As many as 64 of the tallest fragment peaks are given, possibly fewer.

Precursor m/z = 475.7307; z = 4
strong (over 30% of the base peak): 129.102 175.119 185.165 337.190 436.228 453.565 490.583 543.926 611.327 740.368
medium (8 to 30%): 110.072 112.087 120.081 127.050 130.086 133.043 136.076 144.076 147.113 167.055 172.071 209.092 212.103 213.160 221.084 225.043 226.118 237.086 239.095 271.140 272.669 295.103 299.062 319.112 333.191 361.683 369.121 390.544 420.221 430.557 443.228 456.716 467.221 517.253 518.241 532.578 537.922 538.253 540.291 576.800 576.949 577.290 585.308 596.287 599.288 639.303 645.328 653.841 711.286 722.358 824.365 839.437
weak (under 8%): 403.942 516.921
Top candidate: NGVC[+57.0215]YHQRPDENVRR
Conf.: firm, 99%
Formula: C77H122N30O25S | Bond coverage: 9 of 14 | From protein: Transmembrane protein 190 (TMEM190, Q8WZ59) | Position in protein: 64-78 | Order taken from the database: N1-G2, Q7-R8, P9-D10, N12-R14
Ion assignments:
ion	m/z
immonium H	110.072
immonium R-NH3	112.087
immonium C(cam)	133.043
immonium Y	136.076
a2	144.076
b2	172.071
y1	175.119
b3	271.140
y4^2+	272.669
y5^2+	337.190
y9^3+	390.544
y10^3+	436.228
y7^2+	443.228
y11^3+	490.583
y12^3+	543.926
y9-NH3^2+	576.800
y13^3+	576.949
y9^2+	585.308
y10-NH3^2+	645.328
y10^2+	653.841

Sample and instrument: Sample species: Homo sapiens. Conditions of this sample: material: ejaculated spermatozoa. Digestion: trypsin. Fragment ions were generated by HCD.